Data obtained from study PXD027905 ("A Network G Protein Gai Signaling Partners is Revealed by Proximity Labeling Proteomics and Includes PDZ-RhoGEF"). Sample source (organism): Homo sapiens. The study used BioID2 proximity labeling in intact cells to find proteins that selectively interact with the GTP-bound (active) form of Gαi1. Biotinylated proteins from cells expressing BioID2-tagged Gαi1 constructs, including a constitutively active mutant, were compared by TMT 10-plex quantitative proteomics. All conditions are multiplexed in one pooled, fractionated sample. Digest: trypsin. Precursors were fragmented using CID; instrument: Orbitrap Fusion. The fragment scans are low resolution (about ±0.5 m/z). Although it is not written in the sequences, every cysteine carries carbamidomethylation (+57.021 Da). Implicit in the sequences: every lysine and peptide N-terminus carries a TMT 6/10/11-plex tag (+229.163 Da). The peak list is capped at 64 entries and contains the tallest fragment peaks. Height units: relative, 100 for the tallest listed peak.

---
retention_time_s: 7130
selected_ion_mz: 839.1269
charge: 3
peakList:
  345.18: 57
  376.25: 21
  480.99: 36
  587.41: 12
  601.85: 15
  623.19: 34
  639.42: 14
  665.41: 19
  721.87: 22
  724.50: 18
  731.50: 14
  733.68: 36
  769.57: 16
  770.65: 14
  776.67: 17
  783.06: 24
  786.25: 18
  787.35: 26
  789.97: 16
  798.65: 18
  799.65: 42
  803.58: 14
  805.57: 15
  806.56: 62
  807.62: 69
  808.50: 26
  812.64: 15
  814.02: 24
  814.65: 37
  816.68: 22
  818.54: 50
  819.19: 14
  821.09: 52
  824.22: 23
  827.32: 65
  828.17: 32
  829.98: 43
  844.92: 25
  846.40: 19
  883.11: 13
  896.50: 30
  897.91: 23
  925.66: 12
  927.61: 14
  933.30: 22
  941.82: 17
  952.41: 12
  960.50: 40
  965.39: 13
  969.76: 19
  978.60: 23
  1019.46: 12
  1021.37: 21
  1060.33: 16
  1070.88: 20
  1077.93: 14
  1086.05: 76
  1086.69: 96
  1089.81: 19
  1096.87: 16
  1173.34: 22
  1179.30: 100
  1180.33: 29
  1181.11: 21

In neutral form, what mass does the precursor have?
Result 2514.359 Da; calc: (m/z − 1.00728) × 3.

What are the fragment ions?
{"345.18": "b1", "376.25": "y1", "480.99": "y4²⁺", "733.68": "y2", "827.32": "b5", "828.17": "b5 13C", "844.92": "y10²⁺", "846.40": "y3", "883.11": "b13-H2O²⁺", "960.50": "y4", "1070.88": "b14²⁺", "1086.05": "y14²⁺", "1089.81": "y5"}

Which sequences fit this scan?
DPQQEPMEEIENLKK (prob. 0.99)

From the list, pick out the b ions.
b1, b5 and b14.

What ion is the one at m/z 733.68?
m/z 733.68 is assigned as y2, that is, the last 2 residues (KK), charge 1+.

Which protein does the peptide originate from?
Pericentriolar material 1 protein (PCM1, Q15154), residues 264 to 278.